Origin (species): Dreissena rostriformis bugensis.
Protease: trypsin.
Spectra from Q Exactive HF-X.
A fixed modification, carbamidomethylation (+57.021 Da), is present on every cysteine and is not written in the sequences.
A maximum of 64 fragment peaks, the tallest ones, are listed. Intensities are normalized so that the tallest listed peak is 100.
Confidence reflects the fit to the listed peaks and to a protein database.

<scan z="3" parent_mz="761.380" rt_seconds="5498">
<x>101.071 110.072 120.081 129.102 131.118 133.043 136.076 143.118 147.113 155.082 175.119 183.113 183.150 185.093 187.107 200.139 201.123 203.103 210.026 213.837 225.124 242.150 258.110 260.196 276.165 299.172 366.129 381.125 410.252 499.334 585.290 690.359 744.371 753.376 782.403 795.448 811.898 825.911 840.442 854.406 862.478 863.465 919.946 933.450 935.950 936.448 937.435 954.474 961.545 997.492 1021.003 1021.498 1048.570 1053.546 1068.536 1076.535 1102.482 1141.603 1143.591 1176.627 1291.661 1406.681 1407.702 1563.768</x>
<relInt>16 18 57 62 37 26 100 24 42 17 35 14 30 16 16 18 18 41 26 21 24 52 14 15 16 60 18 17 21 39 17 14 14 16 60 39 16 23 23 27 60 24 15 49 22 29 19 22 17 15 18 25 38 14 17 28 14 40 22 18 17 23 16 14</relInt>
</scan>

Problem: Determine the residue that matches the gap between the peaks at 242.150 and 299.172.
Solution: Difference 57.022, in line with glycine (G) (residue mass 57.021).

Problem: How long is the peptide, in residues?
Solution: 20 residues.

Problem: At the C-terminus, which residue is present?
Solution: That is lysine (K).

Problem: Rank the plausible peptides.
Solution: IQGLYSDVDDQSVTFDRPVK (confidence 0.99)

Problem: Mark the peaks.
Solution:
147.113 → y1
499.334 → y4
862.478 → y7
961.545 → y8
1048.570 → y9
1176.627 → y10
1291.661 → y11
1406.681 → y12
753.376 → y13 2+
854.406 → y15 2+
935.950 → y16 2+
1021.003 → y18 2+
242.150 → b2
299.172 → b3
1068.536 → b19 2+
129.102 → y1-H2O
744.371 → y13-H2O 2+
1076.535 → y19-NH3 2+
225.124 → b2-NH3
366.129 → int YSD
101.071 → Imm-Q
120.081 → Imm-F
136.076 → Imm-Y
936.448 → y16 2+ isotope
1021.498 → y18 2+ isotope

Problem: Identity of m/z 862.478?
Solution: That peak, m/z 862.478, is y7: the last 7 residues (TFDRPVK), charge 1+.

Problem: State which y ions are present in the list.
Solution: y1, y4, y7, y8, y9, y10, y11, y12, y13, y15, y16 and y18.